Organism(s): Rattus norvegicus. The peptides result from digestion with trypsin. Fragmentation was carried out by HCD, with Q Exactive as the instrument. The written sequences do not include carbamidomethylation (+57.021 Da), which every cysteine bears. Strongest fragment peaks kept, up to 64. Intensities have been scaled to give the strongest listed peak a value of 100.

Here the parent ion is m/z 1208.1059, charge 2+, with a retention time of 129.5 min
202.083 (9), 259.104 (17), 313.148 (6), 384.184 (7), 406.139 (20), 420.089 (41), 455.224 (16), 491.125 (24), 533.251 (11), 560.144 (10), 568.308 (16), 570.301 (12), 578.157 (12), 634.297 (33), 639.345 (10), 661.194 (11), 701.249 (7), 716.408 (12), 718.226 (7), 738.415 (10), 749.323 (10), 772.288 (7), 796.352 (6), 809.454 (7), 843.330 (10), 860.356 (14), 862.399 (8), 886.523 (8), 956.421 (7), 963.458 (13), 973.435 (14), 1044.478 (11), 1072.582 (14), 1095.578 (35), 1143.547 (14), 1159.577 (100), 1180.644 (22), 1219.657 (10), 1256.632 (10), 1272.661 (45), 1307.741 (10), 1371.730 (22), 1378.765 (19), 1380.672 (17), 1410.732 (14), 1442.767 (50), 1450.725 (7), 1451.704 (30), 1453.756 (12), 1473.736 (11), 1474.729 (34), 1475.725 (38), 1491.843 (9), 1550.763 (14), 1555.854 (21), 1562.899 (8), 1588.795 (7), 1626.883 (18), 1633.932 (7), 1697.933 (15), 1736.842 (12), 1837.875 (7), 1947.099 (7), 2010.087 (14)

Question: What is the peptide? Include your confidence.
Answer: NSGM(+15.99)PSGAAAIAVLPVTLDTPM(+15.99)NR
Match confidence: 0.99
Alternatives: nothing close

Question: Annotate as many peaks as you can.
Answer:
- 202.083: b(2)
- 259.104: b(3)
- 313.148: internal PSGA
- 406.139: b(4)
- 455.224: internal PSGAAA
- 533.251: y(4)
- 570.301: y(5)-CH4SO
- 634.297: y(5)
- 701.249: b(8)-NH3
- 749.323: y(6)
- 772.288: b(9)-NH3
- 843.330: b(10)-NH3
- 860.356: b(10)
- 862.399: y(7)
- 956.421: b(11)-NH3
- 963.458: y(8)
- 973.435: b(11)
- 1044.478: b(12)
- 1095.578: y(10)-CH4SO
- 1143.547: b(13)
- 1159.577: y(10)
- 1256.632: b(14)
- 1272.661: y(11)
- 1371.730: y(12)
- 1378.765: y(13)-CH4SO
- 1442.767: y(13)
- 1555.854: y(14)
- 1562.899: y(15)-CH4SO
- 1626.883: y(15)
- 1633.932: y(16)-CH4SO
- 1697.933: y(16)
- 2010.087: y(20)

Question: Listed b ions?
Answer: b2, b3, b4, b10, b11, b12, b13 and b14.

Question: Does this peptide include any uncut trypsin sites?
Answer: No missed sites.

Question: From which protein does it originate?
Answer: Dihydropteridine reductase (Qdpr, P11348), residues 165 to 188.

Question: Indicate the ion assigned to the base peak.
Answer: Peak at m/z 1159.577, assigned y(10): the last 10 residues (PVTLDTPMNR), charge 1+.